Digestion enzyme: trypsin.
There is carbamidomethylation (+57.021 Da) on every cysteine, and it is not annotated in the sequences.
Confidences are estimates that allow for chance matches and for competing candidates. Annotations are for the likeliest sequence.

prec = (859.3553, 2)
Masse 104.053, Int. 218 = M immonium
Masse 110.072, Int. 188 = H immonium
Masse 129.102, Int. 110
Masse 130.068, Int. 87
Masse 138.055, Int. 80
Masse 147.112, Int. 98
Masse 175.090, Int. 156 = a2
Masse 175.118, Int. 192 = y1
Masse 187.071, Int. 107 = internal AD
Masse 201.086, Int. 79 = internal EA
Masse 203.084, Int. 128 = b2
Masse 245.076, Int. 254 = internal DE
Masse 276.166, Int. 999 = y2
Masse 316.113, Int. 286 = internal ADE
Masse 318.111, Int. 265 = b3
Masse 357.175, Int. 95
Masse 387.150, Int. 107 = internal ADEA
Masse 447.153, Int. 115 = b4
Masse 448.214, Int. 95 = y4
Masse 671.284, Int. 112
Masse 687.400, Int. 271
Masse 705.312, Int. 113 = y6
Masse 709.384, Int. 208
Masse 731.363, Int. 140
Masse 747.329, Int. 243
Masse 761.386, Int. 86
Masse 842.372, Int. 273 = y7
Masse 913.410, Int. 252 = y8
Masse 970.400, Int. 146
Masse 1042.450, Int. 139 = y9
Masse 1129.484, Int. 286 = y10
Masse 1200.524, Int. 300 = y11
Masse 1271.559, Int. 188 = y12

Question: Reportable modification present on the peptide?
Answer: No, none to report.

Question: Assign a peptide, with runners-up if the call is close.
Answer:
#1 MADEAASEAHQEGDTR (confidence 99%)

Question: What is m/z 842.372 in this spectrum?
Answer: mz=842.372; ion=y7; description=the last 7 residues (HQEGDTR), charge 1+